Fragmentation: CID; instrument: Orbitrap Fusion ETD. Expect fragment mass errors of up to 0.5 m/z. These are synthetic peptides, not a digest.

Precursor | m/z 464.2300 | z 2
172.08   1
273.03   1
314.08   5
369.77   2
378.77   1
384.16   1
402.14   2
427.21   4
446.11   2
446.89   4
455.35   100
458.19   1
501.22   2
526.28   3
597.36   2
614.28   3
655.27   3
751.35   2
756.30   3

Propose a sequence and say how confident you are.
GNTEVIHTG
Assignment confidence: very high, 99%
Lower-ranked matches: none close

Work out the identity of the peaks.
314.08: y3
427.21: y4
526.28: y5
655.27: y6
756.30: y7
172.08: b2
402.14: b4
501.22: b5
614.28: b6
751.35: b7
369.77: y7-18(2+)
384.16: b4-18
455.35: precursor-18(2+)

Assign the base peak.
m/z 455.35 is precursor-18(2+): the whole peptide after loss of water.

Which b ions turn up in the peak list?
b2, b4, b5, b6 and b7.